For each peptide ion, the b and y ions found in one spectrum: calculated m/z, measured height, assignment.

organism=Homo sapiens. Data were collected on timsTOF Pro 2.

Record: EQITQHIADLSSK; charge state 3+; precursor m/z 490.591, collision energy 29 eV
mz = 234.145; relInt = 45; label = y2
mz = 321.177; relInt = 100; label = y3
mz = 369.182; relInt = 11; label = b6(2+)
mz = 371.193; relInt = 65; label = b3
mz = 434.261; relInt = 28; label = y4
mz = 435.738; relInt = 47; label = y8(2+)
mz = 472.240; relInt = 9; label = b4
mz = 549.288; relInt = 9; label = y5
mz = 550.291; relInt = 97; label = y10(2+)
mz = 606.833; relInt = 46; label = y11(2+)
mz = 620.325; relInt = 66; label = y6
mz = 662.331; relInt = 22; label = b12(2+)
mz = 670.862; relInt = 32; label = y12(2+)
mz = 733.409; relInt = 25; label = y7
mz = 870.468; relInt = 71; label = y8
mz = 998.527; relInt = 18; label = y9

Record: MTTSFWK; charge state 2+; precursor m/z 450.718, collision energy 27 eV
mz = 233.095; relInt = 67; label = b2
mz = 333.192; relInt = 46; label = y2
mz = 480.261; relInt = 30; label = y3
mz = 567.293; relInt = 64; label = y4
mz = 668.340; relInt = 9; label = y5
mz = 754.323; relInt = 19; label = b6
mz = 769.388; relInt = 100; label = y6

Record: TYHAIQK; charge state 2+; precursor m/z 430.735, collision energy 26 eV
mz = 275.171; relInt = 57; label = y2
mz = 388.255; relInt = 38; label = y3
mz = 402.177; relInt = 83; label = b3
mz = 459.293; relInt = 100; label = y4
mz = 473.214; relInt = 85; label = b4
mz = 586.298; relInt = 78; label = b5
mz = 596.352; relInt = 71; label = y5
mz = 714.357; relInt = 38; label = b6
mz = 759.415; relInt = 49; label = y6

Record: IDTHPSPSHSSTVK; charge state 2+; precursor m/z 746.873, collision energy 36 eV
mz = 347.229; relInt = 54; label = y3
mz = 434.261; relInt = 39; label = y4
mz = 467.225; relInt = 100; label = b4
mz = 521.293; relInt = 42; label = y5
mz = 564.278; relInt = 56; label = b5
mz = 651.310; relInt = 35; label = b6
mz = 745.384; relInt = 35; label = y7
mz = 748.362; relInt = 61; label = b7
mz = 835.394; relInt = 63; label = b8
mz = 842.437; relInt = 35; label = y8
mz = 929.469; relInt = 56; label = y9
mz = 972.453; relInt = 55; label = b9
mz = 1026.521; relInt = 44; label = y10
mz = 1247.565; relInt = 42; label = b12

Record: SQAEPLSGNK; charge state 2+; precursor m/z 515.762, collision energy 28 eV
mz = 216.098; relInt = 54; label = b2
mz = 287.135; relInt = 31; label = b3
mz = 318.177; relInt = 24; label = y3
mz = 405.209; relInt = 44; label = y4
mz = 416.178; relInt = 37; label = b4
mz = 518.293; relInt = 32; label = y5
mz = 615.346; relInt = 89; label = y6
mz = 626.314; relInt = 25; label = b6
mz = 744.389; relInt = 65; label = y7
mz = 815.426; relInt = 100; label = y8

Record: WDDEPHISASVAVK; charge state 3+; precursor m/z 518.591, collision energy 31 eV
mz = 317.218; relInt = 53; label = y3
mz = 626.830; relInt = 86; label = y12(2+)
mz = 661.388; relInt = 100; label = y7
mz = 684.344; relInt = 56; label = y13(2+)
mz = 774.472; relInt = 29; label = y8
mz = 911.531; relInt = 37; label = y9

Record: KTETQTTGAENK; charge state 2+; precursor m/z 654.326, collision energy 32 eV
mz = 261.156; relInt = 100; label = y2
mz = 390.198; relInt = 65; label = y3
mz = 460.240; relInt = 87; label = b4
mz = 518.257; relInt = 68; label = y5
mz = 588.299; relInt = 87; label = b5
mz = 619.305; relInt = 32; label = y6
mz = 720.352; relInt = 77; label = y7
mz = 848.411; relInt = 35; label = y8
mz = 918.453; relInt = 32; label = b9
mz = 949.458; relInt = 81; label = y9
mz = 1047.495; relInt = 32; label = b10
mz = 1078.501; relInt = 35; label = y10
mz = 1179.549; relInt = 35; label = y11

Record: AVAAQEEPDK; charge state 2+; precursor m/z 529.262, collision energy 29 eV
mz = 242.150; relInt = 17; label = b3
mz = 262.140; relInt = 5; label = y2
mz = 313.187; relInt = 24; label = b4
mz = 359.193; relInt = 65; label = y3
mz = 488.235; relInt = 10; label = y4
mz = 570.288; relInt = 5; label = b6
mz = 617.278; relInt = 74; label = y5
mz = 745.336; relInt = 30; label = y6
mz = 796.384; relInt = 18; label = b8
mz = 816.373; relInt = 28; label = y7
mz = 887.411; relInt = 100; label = y8
mz = 986.479; relInt = 21; label = y9